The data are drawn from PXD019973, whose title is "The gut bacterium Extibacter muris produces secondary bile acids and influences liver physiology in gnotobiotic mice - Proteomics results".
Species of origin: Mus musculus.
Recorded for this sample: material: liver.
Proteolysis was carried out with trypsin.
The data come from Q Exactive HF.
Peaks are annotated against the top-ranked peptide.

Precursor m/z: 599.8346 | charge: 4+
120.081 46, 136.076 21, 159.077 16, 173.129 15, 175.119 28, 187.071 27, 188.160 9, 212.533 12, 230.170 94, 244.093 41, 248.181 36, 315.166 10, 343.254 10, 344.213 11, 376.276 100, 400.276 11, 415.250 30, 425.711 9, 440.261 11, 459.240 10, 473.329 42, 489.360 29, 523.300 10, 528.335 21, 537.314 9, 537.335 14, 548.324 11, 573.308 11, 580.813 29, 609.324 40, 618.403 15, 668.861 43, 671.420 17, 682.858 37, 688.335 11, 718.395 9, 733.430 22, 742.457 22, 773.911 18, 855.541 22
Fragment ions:
376.276  y1
489.360  y2
618.403  y3
733.430  y4
343.254  b1
573.308  b3
688.335  b4
523.300  b5^2
580.813  b6^2
609.324  b7^2
682.858  b8^2
773.911  b10-18^2
120.081  Imm-F
230.170  whole tag
Sequence: (tmt)-IDDDK(tmt)DGFVTVDELK(tmt), probability 99%
PTMs: a TMT 6/10/11-plex tag on the N-terminus, a TMT 6/10/11-plex tag on K5 and a TMT 6/10/11-plex tag on K15 | Chemical formula: C98[13C]12H177N20[15N]3O35 | Calculated monoisotopic mass: 2395.3091 Da | Mass error: +0.1 ppm | Intensity explained: 48% | Backbone bonds with an ion: 11 of 14 | Source protein: Calumenin (Calu, O35887) | Order not fixed by the main ion series: V9-V11